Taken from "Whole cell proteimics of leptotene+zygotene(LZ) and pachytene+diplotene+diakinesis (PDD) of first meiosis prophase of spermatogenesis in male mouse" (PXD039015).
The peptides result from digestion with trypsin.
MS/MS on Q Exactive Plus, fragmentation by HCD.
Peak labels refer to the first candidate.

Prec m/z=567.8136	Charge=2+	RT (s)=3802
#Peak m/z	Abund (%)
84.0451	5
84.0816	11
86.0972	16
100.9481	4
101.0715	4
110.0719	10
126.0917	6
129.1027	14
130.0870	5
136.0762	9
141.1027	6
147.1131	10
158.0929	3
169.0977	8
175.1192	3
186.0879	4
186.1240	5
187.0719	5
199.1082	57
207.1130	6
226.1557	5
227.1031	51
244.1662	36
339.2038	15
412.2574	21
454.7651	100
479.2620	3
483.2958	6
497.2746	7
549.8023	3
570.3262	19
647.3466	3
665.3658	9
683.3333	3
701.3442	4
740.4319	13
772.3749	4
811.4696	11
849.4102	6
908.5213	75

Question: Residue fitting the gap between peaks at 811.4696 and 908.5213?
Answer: The distance between the peaks is 97.0517, which fits the residue mass of proline (P), 97.0528.

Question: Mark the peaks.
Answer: 84.05 imm. E-H2O; 84.08 imm. K-NH3; 126.09 imm. K(ac)-NH3; 129.10 y1-H2O; 130.09 y1-NH3; 141.10 internal PA-CO; 147.11 y1; 169.10 internal PA; 199.11 a2; 226.16 y2-H2O; 227.10 b2; 244.17 y2; 339.20 internal PAK[Acetyl]; 412.26 y4; 454.77 y9²⁺; 483.30 y5; 497.27 internal PAK[Acetyl]SA; 570.33 y6; 740.43 y7; 811.47 y8; 908.52 y9

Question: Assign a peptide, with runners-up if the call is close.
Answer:
- PEPAK[Acetyl]SAPAPK [99%]

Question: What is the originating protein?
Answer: Histone H2B type 1-C/E/G (H2bc4, Q6ZWY9), residues 2 to 12 (shared; other genes: 5).

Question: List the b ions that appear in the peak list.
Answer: b2.

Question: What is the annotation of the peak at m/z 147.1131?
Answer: At m/z 147.1131 the ion is y1, which denotes the last residue (K), charge 1+.